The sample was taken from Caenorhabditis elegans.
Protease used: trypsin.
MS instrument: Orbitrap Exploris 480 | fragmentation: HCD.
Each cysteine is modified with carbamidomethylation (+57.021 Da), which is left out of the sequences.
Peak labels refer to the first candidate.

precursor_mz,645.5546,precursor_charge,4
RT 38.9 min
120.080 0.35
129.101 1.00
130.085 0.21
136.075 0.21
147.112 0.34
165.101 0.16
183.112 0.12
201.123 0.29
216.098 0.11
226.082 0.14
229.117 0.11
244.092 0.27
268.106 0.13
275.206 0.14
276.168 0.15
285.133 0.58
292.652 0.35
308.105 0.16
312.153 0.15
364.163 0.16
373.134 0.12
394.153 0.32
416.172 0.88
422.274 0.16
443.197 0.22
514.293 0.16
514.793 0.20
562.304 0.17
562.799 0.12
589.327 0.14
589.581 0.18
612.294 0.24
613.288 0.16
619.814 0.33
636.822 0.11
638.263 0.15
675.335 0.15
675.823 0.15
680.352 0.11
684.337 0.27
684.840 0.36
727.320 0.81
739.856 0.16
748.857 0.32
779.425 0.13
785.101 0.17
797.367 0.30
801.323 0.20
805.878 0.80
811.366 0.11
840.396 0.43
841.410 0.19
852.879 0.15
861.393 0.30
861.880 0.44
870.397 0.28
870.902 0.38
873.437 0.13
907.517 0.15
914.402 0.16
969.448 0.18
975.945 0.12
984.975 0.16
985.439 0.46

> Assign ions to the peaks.
147.112 (y(1) +K), 275.206 (y(2) +K), 422.274 (y(3) +F), 680.352 (y(5) +EE), 779.425 (y(6) +V), 907.517 (y(7) +K), 562.304 (y(9)++ +TD), 619.814 (y(10)++ +D), 684.337 (y(11)++ +E), 748.857 (y(12)++ +E), 805.878 (y(13)++ +N), 870.397 (y(14)++ +E), 285.133 (b(2) +FH), 416.172 (b(3) +M), 612.294 (b(5) +PV), 727.320 (b(6) +D), 364.163 (b(6)++), 840.396 (b(7) +L), 969.448 (b(8) +E), 129.101 (y(1)-H2O), 130.085 (y(1)-NH3), 675.335 (y(11)-H2O++), 675.823 (y(11)-NH3++), 739.856 (y(12)-H2O++), 797.367 (y(13)-NH3++), 861.393 (y(14)-H2O++), 861.880 (y(14)-NH3++), 975.945 (y(16)-NH3++), 201.123 (int. DL-CO), 216.098 (int. EN-CO), 226.082 (int. EN-H2O), 229.117 (int. DL), 244.092 (int. EN), 276.168 (int. FK), 312.153 (int. PVD), 373.134 (int. ENE), 443.197 (int. MPVD), 120.080 (Imm-F), 684.840 (y(11)++ isotope), 870.902 (y(14)++ isotope)

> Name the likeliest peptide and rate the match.
FHMPVDLENEEDTDKVEEFKK
Est. probability: 99%
Other candidates: -

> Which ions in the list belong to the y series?
y1, y2, y3, y5, y6, y7, y9, y10, y11, y12, y13 and y14.

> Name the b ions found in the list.
b2, b3, b5, b6, b7 and b8.